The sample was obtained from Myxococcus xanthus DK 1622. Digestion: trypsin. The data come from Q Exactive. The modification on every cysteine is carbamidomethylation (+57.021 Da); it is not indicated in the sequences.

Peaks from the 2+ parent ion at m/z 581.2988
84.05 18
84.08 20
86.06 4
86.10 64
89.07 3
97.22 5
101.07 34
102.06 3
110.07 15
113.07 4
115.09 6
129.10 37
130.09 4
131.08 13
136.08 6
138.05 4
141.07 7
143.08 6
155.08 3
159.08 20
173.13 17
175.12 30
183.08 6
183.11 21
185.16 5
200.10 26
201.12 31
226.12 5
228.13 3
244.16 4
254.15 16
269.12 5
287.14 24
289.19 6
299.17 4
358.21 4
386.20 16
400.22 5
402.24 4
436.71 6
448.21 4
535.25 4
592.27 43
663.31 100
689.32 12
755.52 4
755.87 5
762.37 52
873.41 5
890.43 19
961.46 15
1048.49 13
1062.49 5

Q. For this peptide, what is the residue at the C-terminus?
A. It is arginine (R).

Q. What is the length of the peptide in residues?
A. Its length is 12 residues.

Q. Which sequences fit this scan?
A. ISAQVAGSSGER (prob. 0.99)

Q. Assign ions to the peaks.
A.
175.12: y1
535.25: y5
592.27: y6
663.31: y7
762.37: y8
890.43: y9
961.46: y10
201.12: b2
400.22: b4
287.14: y2-NH3
873.41: y9-NH3
436.71: y9-H2O++
183.11: b2-H2O
254.15: b3-H2O
173.13: a2
244.16: a3
131.08: int SA-CO
141.07: int SA-H2O
159.08: int SA
200.10: int AQ
228.13: int QV
299.17: int AQV
386.20: int SAQV
84.05: immonium E-H2O
86.10: immonium L/I
101.07: immonium Q
102.06: immonium E

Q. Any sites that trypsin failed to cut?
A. No.